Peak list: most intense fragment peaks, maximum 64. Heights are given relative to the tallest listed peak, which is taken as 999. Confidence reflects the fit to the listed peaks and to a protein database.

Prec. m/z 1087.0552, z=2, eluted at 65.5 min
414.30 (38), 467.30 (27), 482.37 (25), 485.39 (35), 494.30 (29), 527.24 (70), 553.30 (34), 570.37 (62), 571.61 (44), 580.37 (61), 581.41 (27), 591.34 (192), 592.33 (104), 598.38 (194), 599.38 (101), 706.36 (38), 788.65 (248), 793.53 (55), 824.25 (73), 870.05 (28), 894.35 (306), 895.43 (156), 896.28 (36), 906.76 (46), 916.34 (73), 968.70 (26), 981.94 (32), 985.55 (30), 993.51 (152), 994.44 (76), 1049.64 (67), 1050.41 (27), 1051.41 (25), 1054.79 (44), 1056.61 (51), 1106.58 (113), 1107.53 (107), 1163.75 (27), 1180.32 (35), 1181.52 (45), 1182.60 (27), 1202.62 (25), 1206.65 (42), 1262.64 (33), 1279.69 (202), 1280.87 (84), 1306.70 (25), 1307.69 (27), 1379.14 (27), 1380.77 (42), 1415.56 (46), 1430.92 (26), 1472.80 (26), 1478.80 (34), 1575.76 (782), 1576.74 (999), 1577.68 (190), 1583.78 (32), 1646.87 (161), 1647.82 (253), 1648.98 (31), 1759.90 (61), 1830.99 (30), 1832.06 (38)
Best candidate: DGGIALAPGDTVLVTSDPAFEK
Match probability: 99%
Competing matches: nothing close
Modifications: none
Chemical formula: C96H153N23O34
Calculated mass: 2172.0950 Da
Mass error: +0.4 ppm
Intensity explained: 55%
Cleavages seen: 13 of 21
Protein match: Pyruvate kinase (TCDM_00417, V5C1M1)
Residues: 97-118
Protein's organism: Trypanosoma cruzi
Observed mass: 2172.096 Da
Peak assignments: 494.30 = y(4), 591.34 = y(5), 706.36 = y(6), 894.35 = y(8), 993.51 = y(9), 1106.58 = y(10), 1306.70 = y(12), 1478.80 = y(14), 1575.76 = y(15), 788.65 = y(15)^2, 1646.87 = y(16), 1759.90 = y(17), 1830.99 = y(18), 414.30 = b(5), 527.24 = b(6), 598.38 = b(7), 1279.69 = b(14), 1380.77 = b(15), 580.37 = b(7)-H2O, 1049.64 = b(12)-H2O, 1262.64 = b(14)-NH3, 570.37 = a(7), 581.41 = b(7)-H2O 13C, 599.38 = b(7) 13C, 895.43 = y(8) 13C, 994.44 = y(9) 13C, 1280.87 = b(14) 13C, 1832.06 = y(18) 13C

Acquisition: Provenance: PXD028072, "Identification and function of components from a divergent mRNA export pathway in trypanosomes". Source organism: Trypanosoma cruzi Dm28c. The sample: strain: Dm28c; genotype: wild type. The digestion used trypsin. The spectra were recorded on LTQ Orbitrap XL ETD. Fragment masses are of low resolution, good to about 0.5 m/z.